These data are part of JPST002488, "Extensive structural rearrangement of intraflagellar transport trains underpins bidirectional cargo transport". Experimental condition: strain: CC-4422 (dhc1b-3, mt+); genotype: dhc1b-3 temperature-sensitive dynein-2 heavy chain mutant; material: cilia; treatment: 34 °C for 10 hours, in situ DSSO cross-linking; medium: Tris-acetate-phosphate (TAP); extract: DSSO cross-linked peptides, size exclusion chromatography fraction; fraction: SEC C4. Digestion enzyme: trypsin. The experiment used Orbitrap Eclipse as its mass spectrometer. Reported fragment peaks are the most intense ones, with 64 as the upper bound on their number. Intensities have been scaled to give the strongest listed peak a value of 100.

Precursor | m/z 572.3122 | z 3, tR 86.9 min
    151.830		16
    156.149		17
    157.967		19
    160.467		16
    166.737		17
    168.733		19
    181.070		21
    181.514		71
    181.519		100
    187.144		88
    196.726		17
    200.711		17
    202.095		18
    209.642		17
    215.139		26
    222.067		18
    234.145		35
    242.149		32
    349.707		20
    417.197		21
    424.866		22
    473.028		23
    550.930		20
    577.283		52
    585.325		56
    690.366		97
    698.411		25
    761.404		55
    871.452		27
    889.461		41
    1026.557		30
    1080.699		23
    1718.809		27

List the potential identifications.
TLLQELQQALDVESK (0.99)

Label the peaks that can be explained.
690.366 [y(6)+]; 187.144 [a(2)+]; 585.325 [b(5)+]; 761.404 [y(7)+]; 577.283 [y(5)+]; 889.461 [y(8)+]; 234.145 [y(2)+]; 242.149 [int LQ]; 871.452 [y(8)-H2O+]; 215.139 [b(2)+]; 698.411 [b(6)+]

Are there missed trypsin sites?
No missed cleavages.

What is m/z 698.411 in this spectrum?
Ion: b(6)+. m/z: 698.411. Corresponds to the first 6 residues (TLLQEL), charge 1+.